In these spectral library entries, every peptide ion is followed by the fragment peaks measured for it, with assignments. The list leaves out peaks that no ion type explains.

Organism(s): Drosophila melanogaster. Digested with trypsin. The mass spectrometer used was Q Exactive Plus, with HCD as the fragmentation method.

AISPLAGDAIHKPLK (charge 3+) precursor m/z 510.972
129.102 / 26 <y1-18>;
130.086 / 4 <y1-17>;
147.113 / 9 <y1>;
157.097 / 15 <int(SP-28)>;
157.134 / 100 <a2>;
183.149 / 16 <int(PL-28)>;
185.092 / 16 <int(SP)>;
185.129 / 50 <b2>;
211.144 / 15 <int(PL)>;
266.161 / 9 <int(HK)>;
272.161 / 10 <b3>;
280.165 / 6 <int(ISP-18)>;
282.182 / 4 <int(PLA)>;
298.176 / 11 <int(ISP)>;
341.218 / 4 <a4>;
357.250 / 25 <y3>;
369.214 / 8 <b4>;
420.587 / 20 <y12(3+)>;
449.598 / 11 <y13(3+)>;
485.346 / 6 <y4>;
489.791 / 8 <y9(2+)>;
516.305 / 5 <y10-18(2+)>;
525.309 / 27 <y10(2+)>;
581.851 / 23 <y11(2+)>;
622.407 / 9 <y5>;
630.378 / 42 <y12(2+)>;
664.886 / 7 <y13-18(2+)>;
673.894 / 60 <y13(2+)>;
806.519 / 7 <y7>;
921.551 / 4 <y8>;
978.573 / 16 <y9>;
1049.609 / 15 <y10>;
1162.698 / 5 <y11>
Probability correct: 0.99

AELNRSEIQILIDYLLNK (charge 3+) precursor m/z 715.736
173.092 / 20 <a2>;
199.181 / 27 <int(IL-28)>;
201.087 / 25 <b2>;
227.175 / 17 <int(IL)>;
229.119 / 8 <int(ID)>;
242.150 / 19 <int(IQ)>;
244.165 / 13 <y4(2+)>;
261.156 / 29 <y2>;
279.098 / 10 <int(DY)>;
342.202 / 13 <int(LID)>;
374.240 / 25 <y3>;
392.182 / 20 <b7-17(2+)>;
400.699 / 7 <b7(2+)>;
457.241 / 16 <b8(2+)>;
487.324 / 14 <y4>;
505.266 / 24 <int(LIDY)>;
512.268 / 11 <b9-18(2+)>;
512.759 / 9 <b9-17(2+)>;
521.270 / 63 <b9(2+)>;
568.806 / 9 <b10-18(2+)>;
577.812 / 35 <b10(2+)>;
584.314 / 7 <b5>;
634.356 / 7 <b11(2+)>;
650.389 / 28 <y5>;
765.415 / 61 <y6>;
800.389 / 61 <b7>;
878.499 / 100 <y7>;
913.474 / 52 <b8>;
973.059 / 12 <y16(2+)>;
991.582 / 59 <y8>;
1041.533 / 92 <b9>;
1104.664 / 27 <y9>;
1126.617 / 10 <a10>;
1154.618 / 45 <b10>;
1267.705 / 11 <b11>
Probability correct: 0.99

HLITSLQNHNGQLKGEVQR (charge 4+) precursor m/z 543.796
175.119 / 31 <y1>;
223.156 / 53 <a2>;
242.150 / 23 <int(LQ)>;
251.150 / 83 <b2>;
346.223 / 11 <b3-18>;
358.706 / 11 <y6(2+)>;
364.234 / 15 <b3>;
402.247 / 14 <y3>;
422.561 / 9 <y11(3+)>;
447.271 / 10 <b4-18>;
460.577 / 9 <y12(3+)>;
534.307 / 24 <b5-18>;
539.540 / 44 <precursor-17(4+)>;
539.791 / 33 <precursor-17(4+) 13C>;
552.315 / 15 <b5>;
564.811 / 17 <y10(2+)>;
569.969 / 12 <y15(3+)>;
570.302 / 20 <y5-18>;
588.311 / 100 <y5>;
603.651 / 25 <y16(3+)>;
633.341 / 20 <y11(2+)>;
641.345 / 36 <y17(3+)>;
672.344 / 30 <b12(2+)>;
690.361 / 34 <y12(2+)>;
716.406 / 22 <y6>;
728.889 / 14 <b13(2+)>;
745.879 / 14 <y13-17(2+)>;
754.390 / 13 <y13(2+)>;
845.935 / 14 <y15-17(2+)>;
854.448 / 15 <y15(2+)>;
854.949 / 22 <y15(2+) 13C>;
896.462 / 12 <y16-17(2+)>;
896.959 / 16 <y16-17(2+) 13C>;
904.972 / 31 <y16(2+)>
Probability correct: 0.99

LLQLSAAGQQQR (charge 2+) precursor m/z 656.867
101.071 / 65 <Q immonium>;
175.119 / 30 <y1>;
199.181 / 34 <a2>;
201.124 / 15 <int(LS)>;
214.155 / 18 <int(LQ-28)>;
227.175 / 32 <b2>;
242.150 / 26 <int(LQ)>;
303.178 / 8 <y2>;
355.234 / 56 <b3>;
431.235 / 7 <y3>;
468.319 / 8 <b4>;
534.782 / 42 <y10-18(2+)>;
616.316 / 54 <y5>;
687.354 / 49 <y6>;
758.392 / 42 <y7>;
845.422 / 100 <y8>;
958.507 / 61 <y9>;
1086.565 / 13 <y10>
Probability correct: 0.99

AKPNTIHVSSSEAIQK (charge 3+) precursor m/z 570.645
129.102 / 100 <y1-18>;
130.086 / 4 <y1-17>;
147.113 / 7 <y1>;
183.113 / 4 <b2-17>;
187.108 / 1 <int(VS)>;
200.139 / 19 <b2>;
212.103 / 2 <int(PN)>;
237.135 / 2 <int(HV)>;
242.150 / 1 <int(IQ)>;
257.161 / 2 <y2-18>;
258.145 / 6 <y2-17>;
275.172 / 7 <y2>;
295.140 / 1 <int(PNT-18)>;
313.151 / 5 <int(PNT)>;
352.199 / 1 <int(TIH)>;
381.717 / 6 <b7(2+)>;
388.255 / 3 <y3>;
426.235 / 4 <int(PNTI)>;
459.292 / 3 <y4>;
504.267 / 6 <y14(3+)>;
543.285 / 3 <y10(2+)>;
546.965 / 3 <y15(3+)>;
563.295 / 5 <int(PNTIH)>;
626.320 / 3 <b12(2+)>;
650.347 / 3 <y12(2+)>;
661.838 / 3 <b13(2+)>;
662.366 / 6 <int(PNTIHV)>;
675.366 / 2 <y6>;
707.369 / 2 <y13(2+)>;
746.891 / 2 <y14-18(2+)>;
747.389 / 6 <y14-17(2+)>;
755.897 / 66 <y14(2+)>;
762.397 / 4 <y7>;
849.431 / 16 <y8>;
948.500 / 7 <y9>;
1085.559 / 8 <y10>;
1198.649 / 1 <y11>
Probability correct: 0.99

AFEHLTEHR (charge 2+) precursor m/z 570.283
86.097 / 6 <L/I immonium>;
102.055 / 4 <E immonium>;
110.072 / 41 <H immonium>;
120.081 / 25 <F immonium>;
175.119 / 52 <y1>;
191.118 / 59 <a2>;
219.113 / 39 <b2>;
223.155 / 4 <int(HL-28)>;
239.114 / 3 <int(EH-28)>;
249.098 / 8 <int(EH-18)>;
251.150 / 12 <int(HL)>;
267.109 / 20 <int(EH)>;
312.178 / 69 <y2>;
387.703 / 9 <y6-18(2+)>;
396.709 / 100 <y6(2+)>;
441.220 / 10 <y3>;
452.225 / 48 <y7-18(2+)>;
457.220 / 13 <a4>;
461.231 / 52 <y7(2+)>;
481.242 / 4 <int(EHLT)>;
483.225 / 3 <b8(2+)>;
485.214 / 33 <b4>;
534.765 / 34 <y8(2+)>;
542.268 / 74 <y4>;
561.278 / 19 <precursor-18(2+)>;
598.297 / 22 <b5>;
637.342 / 6 <y5-18>;
655.352 / 78 <y5>;
699.348 / 6 <b6>;
792.411 / 51 <y6>;
810.374 / 5 <b7-18>;
828.391 / 13 <b7>;
903.447 / 4 <y7-18>;
921.454 / 29 <y7>;
937.448 / 3 <a8>;
965.447 / 5 <b8>
Probability correct: 0.99